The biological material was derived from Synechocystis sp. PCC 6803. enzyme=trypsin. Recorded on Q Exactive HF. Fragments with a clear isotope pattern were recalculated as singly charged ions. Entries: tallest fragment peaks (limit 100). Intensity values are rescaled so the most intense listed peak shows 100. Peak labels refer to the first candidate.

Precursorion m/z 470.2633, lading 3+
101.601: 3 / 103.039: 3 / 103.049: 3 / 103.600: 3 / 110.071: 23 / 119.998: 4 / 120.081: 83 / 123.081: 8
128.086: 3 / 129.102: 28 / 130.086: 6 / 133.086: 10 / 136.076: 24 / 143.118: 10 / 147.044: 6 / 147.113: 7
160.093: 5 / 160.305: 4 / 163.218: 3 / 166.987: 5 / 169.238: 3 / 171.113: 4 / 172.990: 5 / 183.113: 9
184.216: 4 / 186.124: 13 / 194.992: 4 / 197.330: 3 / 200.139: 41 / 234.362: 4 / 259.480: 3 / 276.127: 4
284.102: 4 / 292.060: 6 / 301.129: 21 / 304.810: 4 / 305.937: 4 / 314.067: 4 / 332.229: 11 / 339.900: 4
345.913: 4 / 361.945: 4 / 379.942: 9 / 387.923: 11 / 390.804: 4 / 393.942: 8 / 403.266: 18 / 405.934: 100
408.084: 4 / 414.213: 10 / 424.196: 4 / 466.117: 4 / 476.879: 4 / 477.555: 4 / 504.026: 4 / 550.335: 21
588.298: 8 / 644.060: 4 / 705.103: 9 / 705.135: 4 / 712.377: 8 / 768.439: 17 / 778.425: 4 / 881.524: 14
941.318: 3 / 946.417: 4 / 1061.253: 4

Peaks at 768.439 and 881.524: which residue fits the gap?
The separation is 113.085, consistent with leucine or isoleucine (L/I) at residue mass 113.084.

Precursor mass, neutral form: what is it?
By the relation M = (m/z − 1.00728) × 3, M is 1407.768 Da.

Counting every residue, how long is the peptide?
12 residues.

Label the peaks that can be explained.
147.113,y1+ +K
332.229,y3+ +GK
403.266,y4+ +A
550.335,y5+ +F
768.439,y7+ +AF
881.524,y8+ +L
712.377,b6+
129.102,y1-H2O+
130.086,y1-NH3+
200.139,a2+
414.213,LYH internal
110.071,immonium H
120.081,immonium F
136.076,immonium Y

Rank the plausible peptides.
NLYHLAFFAGKK 99%

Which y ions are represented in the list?
y1, y3, y4, y5, y7 and y8.

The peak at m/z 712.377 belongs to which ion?
m/z 712.377 corresponds to b6+, i.e. the first 6 residues (NLYHLA), charge 1+.